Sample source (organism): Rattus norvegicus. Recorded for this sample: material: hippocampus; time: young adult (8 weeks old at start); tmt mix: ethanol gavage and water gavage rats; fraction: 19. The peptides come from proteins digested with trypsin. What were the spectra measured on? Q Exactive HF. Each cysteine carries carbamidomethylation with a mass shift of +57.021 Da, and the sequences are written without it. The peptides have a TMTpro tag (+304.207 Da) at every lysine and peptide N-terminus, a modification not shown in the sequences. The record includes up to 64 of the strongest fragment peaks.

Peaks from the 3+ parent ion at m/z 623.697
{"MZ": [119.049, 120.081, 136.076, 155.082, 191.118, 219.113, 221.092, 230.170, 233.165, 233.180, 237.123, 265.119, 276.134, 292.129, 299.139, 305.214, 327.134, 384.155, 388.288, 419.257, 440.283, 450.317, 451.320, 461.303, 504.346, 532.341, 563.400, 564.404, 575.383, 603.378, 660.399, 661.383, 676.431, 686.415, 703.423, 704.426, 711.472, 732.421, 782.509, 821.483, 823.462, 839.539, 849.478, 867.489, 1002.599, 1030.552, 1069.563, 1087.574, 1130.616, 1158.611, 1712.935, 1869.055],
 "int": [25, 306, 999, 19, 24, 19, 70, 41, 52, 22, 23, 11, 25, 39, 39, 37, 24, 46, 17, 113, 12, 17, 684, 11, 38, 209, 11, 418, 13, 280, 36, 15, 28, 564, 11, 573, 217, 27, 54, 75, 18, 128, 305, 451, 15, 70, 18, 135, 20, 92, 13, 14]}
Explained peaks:
* 451.320 = y1
* 564.404 = y2
* 711.472 = y3
* 782.509 = y4
* 1002.599 = y6
* 419.257 = b1
* 532.341 = b2
* 603.378 = b3
* 704.426 = b4
* 867.489 = b5
* 1030.552 = b6
* 1087.574 = b7
* 1158.611 = b8
* 686.415 = b4-H2O
* 849.478 = b5-H2O
* 1069.563 = b7-H2O
* 504.346 = a2
* 575.383 = a3
* 676.431 = a4
* 1130.616 = a8
* 191.118 = int. AF-CO
* 219.113 = int. AF
* 221.092 = int. YG
* 237.123 = int. TY-CO
* 265.119 = int. TY
* 276.134 = int. GAF
* 292.129 = int. YGA
* 299.139 = int. YY-CO
* 327.134 = int. YY
* 384.155 = int. YYG
* 120.081 = imm F
* 136.076 = imm Y
* 305.214 = cleaved tag
Proposed sequence: NIATYYGAFIK
Confidence: 99%
Chemical formula: C77[13C]14H139N15[15N]4O22
Matched intensity: 91%
Observed mass: 1868.069 Da
Residues the ladder does not order: none